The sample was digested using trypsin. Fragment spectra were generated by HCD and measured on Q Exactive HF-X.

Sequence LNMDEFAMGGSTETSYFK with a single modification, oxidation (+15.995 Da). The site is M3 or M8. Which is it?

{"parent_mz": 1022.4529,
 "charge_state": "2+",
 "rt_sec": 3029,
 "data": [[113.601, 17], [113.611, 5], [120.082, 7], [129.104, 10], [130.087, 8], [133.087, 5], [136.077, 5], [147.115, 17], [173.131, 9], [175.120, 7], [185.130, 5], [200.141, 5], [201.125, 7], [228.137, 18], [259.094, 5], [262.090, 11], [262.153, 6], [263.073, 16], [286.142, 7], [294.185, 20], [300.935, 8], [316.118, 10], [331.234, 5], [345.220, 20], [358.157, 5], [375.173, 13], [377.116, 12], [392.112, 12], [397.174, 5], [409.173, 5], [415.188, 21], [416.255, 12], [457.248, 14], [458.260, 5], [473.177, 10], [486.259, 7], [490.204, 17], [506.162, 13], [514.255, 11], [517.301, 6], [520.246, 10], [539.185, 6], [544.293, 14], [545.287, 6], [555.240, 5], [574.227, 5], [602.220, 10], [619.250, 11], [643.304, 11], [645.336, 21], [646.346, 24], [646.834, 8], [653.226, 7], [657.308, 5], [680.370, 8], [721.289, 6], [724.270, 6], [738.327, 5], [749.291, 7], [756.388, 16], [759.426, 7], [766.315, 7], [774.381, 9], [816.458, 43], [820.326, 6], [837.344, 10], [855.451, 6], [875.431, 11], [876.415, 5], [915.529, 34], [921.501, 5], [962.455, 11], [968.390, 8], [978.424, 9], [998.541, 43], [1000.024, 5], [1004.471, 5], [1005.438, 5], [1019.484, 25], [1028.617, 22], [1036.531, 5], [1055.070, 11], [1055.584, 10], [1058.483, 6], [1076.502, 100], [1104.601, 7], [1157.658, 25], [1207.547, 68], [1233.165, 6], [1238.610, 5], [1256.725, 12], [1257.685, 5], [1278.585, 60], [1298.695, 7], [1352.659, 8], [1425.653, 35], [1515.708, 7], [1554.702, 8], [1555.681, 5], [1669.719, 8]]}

On the basis of y11 at 1207.547, y12 at 1278.585 and y13 at 1425.653, the site that fits is M3, not M8. M3 is the site: LNM[+15.9949]DEFAMGGSTETSYFK.

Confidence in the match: 99%
Peak labels:
m/z 120.08: imm(F)
m/z 129.10: y1-H2O
m/z 130.09: y1-NH3
m/z 136.08: imm(Y)
m/z 147.12: y1
m/z 200.14: a2
m/z 228.14: b2
m/z 262.09: int(NM[+15.9949])
m/z 263.07: int(M[+15.9949]D)
m/z 294.19: y2
m/z 375.17: b3
m/z 377.12: int(NM[+15.9949]D)
m/z 457.25: y3
m/z 473.18: b4-NH3
m/z 490.20: b4
m/z 506.16: int(NM[+15.9949]DE)
m/z 539.19: int(M[+15.9949]DEF)
m/z 544.29: y4
m/z 602.22: b5-NH3
m/z 619.25: b5
m/z 645.34: y5
m/z 738.33: a6
m/z 749.29: b6-NH3
m/z 766.32: b6
m/z 774.38: y6
m/z 820.33: b7-NH3
m/z 837.34: b7
m/z 875.43: y7
m/z 962.46: y8
m/z 968.39: b8
m/z 1019.48: y9
m/z 1058.48: y10-H2O
m/z 1076.50: y10
m/z 1207.55: y11
m/z 1278.59: y12
m/z 1425.65: y13
m/z 1554.70: y14
m/z 1669.72: y15